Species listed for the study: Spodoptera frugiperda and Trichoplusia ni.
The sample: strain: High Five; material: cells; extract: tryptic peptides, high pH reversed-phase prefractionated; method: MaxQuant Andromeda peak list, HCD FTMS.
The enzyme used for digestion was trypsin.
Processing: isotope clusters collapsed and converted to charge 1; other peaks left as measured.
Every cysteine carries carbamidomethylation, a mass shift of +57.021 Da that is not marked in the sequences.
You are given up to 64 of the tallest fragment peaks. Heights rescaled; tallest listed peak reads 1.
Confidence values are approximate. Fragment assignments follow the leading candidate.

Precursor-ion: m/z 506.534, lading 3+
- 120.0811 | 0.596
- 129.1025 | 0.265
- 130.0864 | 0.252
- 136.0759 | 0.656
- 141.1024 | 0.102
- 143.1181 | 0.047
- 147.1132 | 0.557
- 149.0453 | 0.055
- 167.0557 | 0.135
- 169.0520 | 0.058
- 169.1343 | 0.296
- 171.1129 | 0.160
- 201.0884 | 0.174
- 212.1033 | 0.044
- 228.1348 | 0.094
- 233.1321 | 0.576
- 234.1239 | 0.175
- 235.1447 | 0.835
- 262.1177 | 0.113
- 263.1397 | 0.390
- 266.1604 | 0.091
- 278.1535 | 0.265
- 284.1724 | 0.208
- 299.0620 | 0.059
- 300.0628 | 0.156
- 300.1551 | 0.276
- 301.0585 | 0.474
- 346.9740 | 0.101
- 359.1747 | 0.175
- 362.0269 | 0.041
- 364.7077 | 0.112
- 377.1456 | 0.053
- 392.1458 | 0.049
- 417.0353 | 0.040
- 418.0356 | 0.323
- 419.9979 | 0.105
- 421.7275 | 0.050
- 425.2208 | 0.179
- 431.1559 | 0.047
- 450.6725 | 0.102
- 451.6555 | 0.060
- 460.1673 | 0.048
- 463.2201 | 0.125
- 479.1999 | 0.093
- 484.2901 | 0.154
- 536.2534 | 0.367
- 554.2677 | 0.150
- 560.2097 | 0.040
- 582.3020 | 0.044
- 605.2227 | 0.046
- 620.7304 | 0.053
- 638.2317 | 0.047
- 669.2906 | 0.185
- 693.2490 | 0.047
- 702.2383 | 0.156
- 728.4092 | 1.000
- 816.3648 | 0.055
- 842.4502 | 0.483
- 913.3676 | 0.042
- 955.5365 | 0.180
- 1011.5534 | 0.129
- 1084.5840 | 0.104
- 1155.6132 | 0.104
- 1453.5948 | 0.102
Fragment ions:
- imm(F), 120.08
- y1-H2O, 129.10
- y1-NH3, 130.09
- y1, 147.11
- a2, 233.13
- y2, 278.15
- internal NFD, 377.15
- internal FDE, 392.15
- y3, 425.22
- y4-H2O, 536.25
- y4, 554.27
- y10-NH3(2+), 620.73
- y5, 669.29
- b6, 702.24
- y6, 816.36
- y7-NH3, 913.37
Sequence: M[Oxidation]ISSENFDEFMK, carrying an aluminium ion in place of three protons (+23.958 Da) at an undetermined site, 90%
Source protein: Fatty acid-binding protein, muscle (LOC113493519, A0A7E5VGA5) | Protein's organism: Trichoplusia ni